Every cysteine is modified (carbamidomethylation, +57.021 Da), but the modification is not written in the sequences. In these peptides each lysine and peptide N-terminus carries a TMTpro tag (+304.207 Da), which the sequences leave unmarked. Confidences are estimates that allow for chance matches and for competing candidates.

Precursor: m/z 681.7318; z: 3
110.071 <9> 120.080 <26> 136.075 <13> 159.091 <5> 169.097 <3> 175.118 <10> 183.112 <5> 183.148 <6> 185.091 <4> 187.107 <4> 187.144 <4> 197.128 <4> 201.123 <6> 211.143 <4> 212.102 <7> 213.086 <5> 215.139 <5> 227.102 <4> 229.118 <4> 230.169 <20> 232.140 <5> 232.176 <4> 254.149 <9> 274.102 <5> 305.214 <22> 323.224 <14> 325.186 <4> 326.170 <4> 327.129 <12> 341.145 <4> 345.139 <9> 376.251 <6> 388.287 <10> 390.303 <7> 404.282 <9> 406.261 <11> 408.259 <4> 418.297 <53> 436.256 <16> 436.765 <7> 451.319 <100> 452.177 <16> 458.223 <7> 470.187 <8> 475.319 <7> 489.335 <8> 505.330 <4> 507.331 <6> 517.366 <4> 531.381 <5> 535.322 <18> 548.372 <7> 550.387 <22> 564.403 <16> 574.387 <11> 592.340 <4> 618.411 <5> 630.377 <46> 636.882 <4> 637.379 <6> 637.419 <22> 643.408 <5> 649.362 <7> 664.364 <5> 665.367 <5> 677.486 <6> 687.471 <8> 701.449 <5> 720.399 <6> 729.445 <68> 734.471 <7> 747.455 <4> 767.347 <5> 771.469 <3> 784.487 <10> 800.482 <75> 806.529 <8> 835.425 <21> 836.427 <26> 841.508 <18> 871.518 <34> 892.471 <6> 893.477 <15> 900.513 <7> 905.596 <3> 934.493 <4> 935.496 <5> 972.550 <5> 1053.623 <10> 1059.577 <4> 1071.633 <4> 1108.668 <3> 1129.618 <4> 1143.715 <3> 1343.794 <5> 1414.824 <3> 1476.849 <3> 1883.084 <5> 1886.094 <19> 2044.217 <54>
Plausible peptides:
#1 IPDVAALSMGFSVK (confidence 0.99)
Modifications: only the fixed ones
Molecular formula: C81[13C]14H157N17[15N]4O25S
Monoisotopic mass: 2042.1731 Da
Backbone bonds with an ion: 12 of 13
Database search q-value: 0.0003
Measured neutral mass: 2042.174 Da
Residues whose order the peaks leave open: P2-D3
Fragment matches:
451.32,y(1) +K
550.39,y(2) +V
637.42,y(3) +S
784.49,y(4) +F
841.51,y(5) +G
972.55,y(6) +M
1059.58,y(7) +S
418.30,b(1) +I
630.38,b(3) +PD
729.45,b(4) +V
800.48,b(5) +A
871.52,b(6) +A
1071.63,b(8) +LS
649.36,y(10)-17^2+
1053.62,b(8)-18
390.30,a(1)
701.45,a(4)
169.10,SV-18 internal
183.11,LS-18 internal
185.09,PD-28 internal
187.11,SV internal
201.12,LS internal
213.09,PD internal
120.08,imm. F
305.21,tag ion

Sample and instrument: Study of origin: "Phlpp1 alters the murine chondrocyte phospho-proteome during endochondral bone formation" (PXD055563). Sample from Mus musculus. Sample details: material: chondrocytes; extract: total protein (unenriched); fraction: 11. The peptides result from digestion with trypsin. The spectra were recorded on Orbitrap Fusion Lumos.